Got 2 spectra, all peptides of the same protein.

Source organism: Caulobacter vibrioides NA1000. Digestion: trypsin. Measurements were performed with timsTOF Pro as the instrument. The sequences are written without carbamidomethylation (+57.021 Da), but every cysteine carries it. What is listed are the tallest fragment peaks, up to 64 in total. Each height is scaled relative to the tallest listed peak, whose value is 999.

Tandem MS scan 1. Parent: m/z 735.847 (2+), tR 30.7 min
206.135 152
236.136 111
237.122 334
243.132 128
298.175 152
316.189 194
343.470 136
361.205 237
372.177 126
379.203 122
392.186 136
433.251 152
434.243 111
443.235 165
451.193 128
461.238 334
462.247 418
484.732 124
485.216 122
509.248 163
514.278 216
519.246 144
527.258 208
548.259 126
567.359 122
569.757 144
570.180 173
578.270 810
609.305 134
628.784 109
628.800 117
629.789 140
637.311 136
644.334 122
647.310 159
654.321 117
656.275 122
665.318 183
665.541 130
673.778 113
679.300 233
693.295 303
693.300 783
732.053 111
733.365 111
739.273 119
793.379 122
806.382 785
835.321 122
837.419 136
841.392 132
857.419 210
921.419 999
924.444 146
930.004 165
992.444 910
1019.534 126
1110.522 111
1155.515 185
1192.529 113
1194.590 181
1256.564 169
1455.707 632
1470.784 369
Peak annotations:
  298.175 b(3)-H2O
  316.189 b(3)
  443.235 y(4)-CH4SO
  461.238 b(4)-H2O
  514.278 y(5)-CH4SO
  578.270 y(5)
  628.784 y(11)++
  647.310 b(6)-H2O
  665.318 b(6)
  693.300 y(6)
  806.382 y(7)
  857.419 y(8)-CH4SO
  921.419 y(8)
  992.444 y(9)
  1155.515 y(10)
  1256.564 y(11)
Top candidate: TITYADLDAM(+15.99)ANR
Confidence: firm, 99%

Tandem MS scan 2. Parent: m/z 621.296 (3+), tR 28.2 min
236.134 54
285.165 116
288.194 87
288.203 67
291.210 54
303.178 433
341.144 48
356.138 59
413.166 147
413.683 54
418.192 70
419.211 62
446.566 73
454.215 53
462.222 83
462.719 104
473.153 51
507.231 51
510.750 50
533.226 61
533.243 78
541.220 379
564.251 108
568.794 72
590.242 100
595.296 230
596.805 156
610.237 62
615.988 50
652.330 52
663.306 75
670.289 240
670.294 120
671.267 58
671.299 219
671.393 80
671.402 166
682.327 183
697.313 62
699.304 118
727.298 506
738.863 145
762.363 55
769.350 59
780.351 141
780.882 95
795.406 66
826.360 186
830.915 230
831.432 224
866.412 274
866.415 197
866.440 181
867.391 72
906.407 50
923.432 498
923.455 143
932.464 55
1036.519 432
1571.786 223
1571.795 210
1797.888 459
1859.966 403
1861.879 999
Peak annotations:
  285.165 y(2)-H2O
  303.178 y(2)
  413.166 b(3)
  413.683 b(6)++
  462.222 y(8)++
  533.226 y(4)
  541.220 b(4)
  590.242 int. M(+15.99)QQW
  596.805 b(10)++
  652.330 y(11)-H2O++
  670.289 y(5)
  699.304 a(5)
  727.298 b(5)
  762.363 b(6)-CH4SO
  769.350 y(6)
  780.351 b(13)++
  780.882 y(13)-NH3++
  826.360 b(6)
  866.412 y(7)
  906.407 y(8)-NH3
  923.432 y(8)
  1036.519 y(9)
  1861.879 parent
Top candidate: HM(+15.99)QQWVLGPVHDDQR
Confidence: firm, 99%

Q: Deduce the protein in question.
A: Very-long-chain acyl-CoA synthetase (CCNA_02384, A0A0H3CAI6).

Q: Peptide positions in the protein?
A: TITYADLDAMANR (58-70), HMQQWVLGPVHDDQR (154-168).

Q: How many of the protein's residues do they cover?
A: Covered residues: 28/596 (5%).